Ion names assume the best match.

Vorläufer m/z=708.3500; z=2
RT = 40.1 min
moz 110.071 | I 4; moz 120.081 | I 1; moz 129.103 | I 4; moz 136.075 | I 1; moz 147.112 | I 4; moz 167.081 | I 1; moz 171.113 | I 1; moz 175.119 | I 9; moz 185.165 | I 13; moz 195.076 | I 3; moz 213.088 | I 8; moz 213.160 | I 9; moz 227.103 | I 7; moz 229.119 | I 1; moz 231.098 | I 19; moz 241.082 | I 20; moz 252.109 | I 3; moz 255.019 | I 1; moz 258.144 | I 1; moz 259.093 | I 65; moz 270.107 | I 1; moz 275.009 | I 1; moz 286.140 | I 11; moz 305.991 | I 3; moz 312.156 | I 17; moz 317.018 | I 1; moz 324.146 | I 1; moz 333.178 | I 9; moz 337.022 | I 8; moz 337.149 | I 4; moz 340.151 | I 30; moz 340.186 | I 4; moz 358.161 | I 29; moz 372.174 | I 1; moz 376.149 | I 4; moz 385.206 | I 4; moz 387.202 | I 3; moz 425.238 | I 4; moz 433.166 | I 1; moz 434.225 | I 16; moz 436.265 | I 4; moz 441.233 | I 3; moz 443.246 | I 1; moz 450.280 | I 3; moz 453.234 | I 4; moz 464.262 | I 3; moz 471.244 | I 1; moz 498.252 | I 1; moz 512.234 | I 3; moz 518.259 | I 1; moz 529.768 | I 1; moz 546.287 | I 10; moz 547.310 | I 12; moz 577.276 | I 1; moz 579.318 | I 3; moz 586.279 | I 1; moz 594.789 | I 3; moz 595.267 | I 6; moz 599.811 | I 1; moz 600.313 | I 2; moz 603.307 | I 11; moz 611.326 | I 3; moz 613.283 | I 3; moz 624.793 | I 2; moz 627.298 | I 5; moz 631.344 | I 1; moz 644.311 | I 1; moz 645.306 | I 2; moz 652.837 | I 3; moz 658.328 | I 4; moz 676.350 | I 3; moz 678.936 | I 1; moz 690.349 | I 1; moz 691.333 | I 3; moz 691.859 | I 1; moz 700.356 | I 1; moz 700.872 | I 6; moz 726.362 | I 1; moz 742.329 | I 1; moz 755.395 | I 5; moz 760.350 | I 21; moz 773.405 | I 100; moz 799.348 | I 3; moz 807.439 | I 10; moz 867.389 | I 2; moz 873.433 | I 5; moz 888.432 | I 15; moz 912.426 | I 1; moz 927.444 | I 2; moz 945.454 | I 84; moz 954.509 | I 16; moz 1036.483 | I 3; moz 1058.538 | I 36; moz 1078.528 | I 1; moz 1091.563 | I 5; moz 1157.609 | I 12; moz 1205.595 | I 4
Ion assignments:
147.112: y1 +K
333.178: y3 +GE
434.225: y4 +T
547.310: y5 +L
676.350: y6 +E
773.405: y7 +P
387.202: y7 2+
888.432: y8 +D
945.454: y9 +G
1058.538: y10 +L
529.768: y10 2+
1157.609: y11 +V
259.093: b2 +EE
358.161: b3 +V
471.244: b4 +L
129.103: y1-H2O
258.144: y2-H2O
755.395: y7-H2O
927.444: y9-H2O
241.082: b2-H2O
340.151: b3-H2O
453.234: b4-H2O
231.098: a2
171.113: internal-LG
185.165: internal-VL-CO
213.088: internal-DP
213.160: internal-VL
227.103: internal-PE
229.119: internal-EV
270.107: internal-GDP
286.140: internal-LGD
340.186: internal-PEL
385.206: internal-VLGD
441.233: internal-PELT
627.298: internal-PELTGE
Match: EEVLGDPELTGEK
Chance of being right: 0.99
Could also be: n/a
Modifications: none
Intensity explained: 70%
Bonds covered: 10 of 12
Species: Homo sapiens
Measured neutral mass: 1414.685 Da

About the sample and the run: Sample origin: Homo sapiens. Fragmentation method: HCD.